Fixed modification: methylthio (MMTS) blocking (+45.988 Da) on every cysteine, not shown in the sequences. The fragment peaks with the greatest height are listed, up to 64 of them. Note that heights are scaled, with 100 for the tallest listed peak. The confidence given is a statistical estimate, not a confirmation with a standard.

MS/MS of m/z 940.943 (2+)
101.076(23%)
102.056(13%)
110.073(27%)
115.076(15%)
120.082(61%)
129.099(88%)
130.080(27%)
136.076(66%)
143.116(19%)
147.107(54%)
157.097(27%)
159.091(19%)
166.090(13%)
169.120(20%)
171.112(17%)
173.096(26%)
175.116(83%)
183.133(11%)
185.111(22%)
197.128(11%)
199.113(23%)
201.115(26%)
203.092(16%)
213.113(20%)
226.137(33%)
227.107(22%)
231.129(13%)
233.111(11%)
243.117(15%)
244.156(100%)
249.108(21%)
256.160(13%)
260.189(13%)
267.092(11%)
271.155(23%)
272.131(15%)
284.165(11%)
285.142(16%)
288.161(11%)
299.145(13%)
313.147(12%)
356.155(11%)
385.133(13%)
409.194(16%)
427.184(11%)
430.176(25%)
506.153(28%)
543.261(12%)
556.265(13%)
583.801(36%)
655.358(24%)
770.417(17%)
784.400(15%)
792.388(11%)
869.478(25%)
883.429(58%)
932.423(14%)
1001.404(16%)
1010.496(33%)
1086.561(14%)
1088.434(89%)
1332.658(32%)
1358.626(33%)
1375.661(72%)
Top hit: DGVQEADRPEEGFYIR
Assignment confidence: very likely
Mods: none; Formula: C81H121N23O29; Explained intensity: 19%; Backbone bonds with an ion: 5 of 15; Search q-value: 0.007; Measured neutral mass: 1879.871 Da; Order not fixed by the main ion series: G2-D7, P9-E10, G12-R16
Fragment ions:
- imm. E, 102.056
- imm. F, 120.082
- imm. Y, 136.076
- y9(2+), 583.801
- y5, 655.358
- y6, 784.400
- y15(2+), 883.429
- parent-NH3(2+), 932.423
- y8, 1010.496

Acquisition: Derived from Solanum tuberosum. Conditions of this sample: material: tuber tissue. The proteins had been digested by trypsin. Spectra were acquired on Q Exactive.